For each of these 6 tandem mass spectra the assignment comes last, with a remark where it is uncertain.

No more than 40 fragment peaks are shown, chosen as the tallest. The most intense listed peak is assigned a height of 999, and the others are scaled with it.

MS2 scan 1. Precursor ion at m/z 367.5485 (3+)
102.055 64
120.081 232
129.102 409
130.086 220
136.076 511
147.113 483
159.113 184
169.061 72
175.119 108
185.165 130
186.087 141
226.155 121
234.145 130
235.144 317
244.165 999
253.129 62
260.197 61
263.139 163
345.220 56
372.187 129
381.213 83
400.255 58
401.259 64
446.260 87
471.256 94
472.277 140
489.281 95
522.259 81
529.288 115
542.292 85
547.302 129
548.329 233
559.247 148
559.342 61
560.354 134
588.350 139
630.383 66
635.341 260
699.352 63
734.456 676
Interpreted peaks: y2 (244.17); y1 (147.11); y1-H2O (129.10); y1-NH3 (130.09); b6-NH3 2+ (263.14); b4 (372.19); y2-H2O (226.16); b5 (471.26); y4 (446.26); b6 (542.29); y6 (630.38); y5 (559.34)
Candidate: KGDAVALTTPK
Probability correct: 75%
Observed mass: 1099.624 Da

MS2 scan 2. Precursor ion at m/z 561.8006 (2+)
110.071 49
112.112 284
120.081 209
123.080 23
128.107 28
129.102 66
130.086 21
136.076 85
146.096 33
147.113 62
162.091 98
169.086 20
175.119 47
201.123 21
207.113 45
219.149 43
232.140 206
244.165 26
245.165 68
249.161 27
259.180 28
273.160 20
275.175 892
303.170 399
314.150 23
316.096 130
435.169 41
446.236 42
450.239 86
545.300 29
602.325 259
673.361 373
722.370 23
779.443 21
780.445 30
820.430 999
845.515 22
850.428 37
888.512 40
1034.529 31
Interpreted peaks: y8 (820.43); a2 (275.18); b2 (303.17); y7 (673.36); y6 (602.33); imm. F (120.08); y2 (232.14); a1 (162.09); b3 (450.24); imm. Y (136.08); y1 (175.12); y4 (446.24); y5 (545.30)
Candidate: [Delta:H(2)C(2)]-YLFAGVVDGR
Probability correct: 85%
Modified residues: an acetaldehyde adduct on the N-terminus | Explained intensity: 75% | Bonds covered: 7 of 9 | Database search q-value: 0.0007 | Observed mass: 1121.587 Da

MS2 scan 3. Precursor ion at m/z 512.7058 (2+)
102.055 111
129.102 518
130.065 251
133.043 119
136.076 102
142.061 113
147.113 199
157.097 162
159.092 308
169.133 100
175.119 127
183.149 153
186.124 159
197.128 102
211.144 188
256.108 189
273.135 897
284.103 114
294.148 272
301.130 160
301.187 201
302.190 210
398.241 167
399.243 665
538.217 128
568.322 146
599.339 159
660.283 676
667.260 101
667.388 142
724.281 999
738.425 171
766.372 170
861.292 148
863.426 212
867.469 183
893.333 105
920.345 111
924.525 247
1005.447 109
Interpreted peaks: none
Candidate: no confident match
Observed mass: 1023.397 Da

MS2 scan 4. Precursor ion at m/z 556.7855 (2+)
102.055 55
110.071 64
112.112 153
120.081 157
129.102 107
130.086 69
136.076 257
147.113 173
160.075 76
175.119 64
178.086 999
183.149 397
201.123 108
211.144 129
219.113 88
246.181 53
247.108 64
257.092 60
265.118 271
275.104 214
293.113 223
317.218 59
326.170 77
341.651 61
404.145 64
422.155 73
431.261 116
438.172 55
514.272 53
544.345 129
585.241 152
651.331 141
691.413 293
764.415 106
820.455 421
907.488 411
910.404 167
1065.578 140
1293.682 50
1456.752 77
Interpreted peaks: a1 (178.09); y7 (820.46); y8 (907.49); y6 (691.41); a2 (265.12); imm. Y (136.08); b2 (293.11); b2-H2O (275.10); y1 (147.11); imm. F (120.08); y5 (544.35); y4 (431.26); y1-H2O (129.10); b3 (422.16); y1-NH3 (130.09); b3-H2O (404.15); y3 (317.22); imm. E (102.06); y2 (246.18)
Candidate: [Acetyl]-YSEFLNAVK
Probability correct: 80%
Observed mass: 1111.556 Da

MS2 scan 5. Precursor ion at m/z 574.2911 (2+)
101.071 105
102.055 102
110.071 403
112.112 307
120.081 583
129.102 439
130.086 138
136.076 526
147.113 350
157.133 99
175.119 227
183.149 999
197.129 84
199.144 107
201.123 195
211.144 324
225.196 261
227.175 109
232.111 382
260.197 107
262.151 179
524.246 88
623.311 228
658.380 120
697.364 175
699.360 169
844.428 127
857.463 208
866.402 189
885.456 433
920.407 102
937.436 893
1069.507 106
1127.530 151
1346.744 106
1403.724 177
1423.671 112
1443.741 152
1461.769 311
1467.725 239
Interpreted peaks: a2 (183.15); y8 (937.44); imm. F (120.08); b2 (211.14); y5 (623.31); y1 (175.12); y7 (866.40); y2 (262.15); y8-NH3 (920.41); imm. E (102.06); y4 (524.25)
Candidate: [Delta:H(2)C(2)]-AIANEVFDSR
Probability correct: 80%
Observed mass: 1146.568 Da

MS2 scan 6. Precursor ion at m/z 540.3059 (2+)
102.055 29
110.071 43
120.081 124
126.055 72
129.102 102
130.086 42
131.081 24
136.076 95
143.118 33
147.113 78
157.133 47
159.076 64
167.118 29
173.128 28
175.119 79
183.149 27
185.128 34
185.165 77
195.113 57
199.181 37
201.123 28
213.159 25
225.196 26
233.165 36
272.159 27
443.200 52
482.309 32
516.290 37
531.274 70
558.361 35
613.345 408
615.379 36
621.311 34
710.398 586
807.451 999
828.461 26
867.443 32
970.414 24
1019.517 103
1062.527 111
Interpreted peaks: y7 (807.45); y6 (710.40); y5 (613.35); imm. F (120.08); y1 (175.12); b2 (159.08); internal PP (195.11); internal AL-CO (157.13); y4 (516.29); internal AL (185.13); internal PP-CO (167.12); b3 (272.16); a2 (131.08)
Candidate: SALPPPPPFR as its M+1 isotope
Probability correct: 99%
Modified residues: none | Explained intensity: 65% | Bonds covered: 6 of 9 | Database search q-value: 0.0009 | Observed mass: 1078.597 Da (M+1 peak)

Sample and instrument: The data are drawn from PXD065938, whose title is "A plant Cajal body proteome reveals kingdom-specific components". The sample was taken from Nicotiana benthamiana. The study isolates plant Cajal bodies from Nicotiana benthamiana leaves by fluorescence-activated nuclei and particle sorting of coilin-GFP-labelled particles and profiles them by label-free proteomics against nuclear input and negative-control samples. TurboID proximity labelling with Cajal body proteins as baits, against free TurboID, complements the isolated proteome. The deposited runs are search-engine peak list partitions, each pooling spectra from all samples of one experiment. Protease: trypsin. Processing: isotope clusters collapsed and converted to charge 1; other peaks left as measured.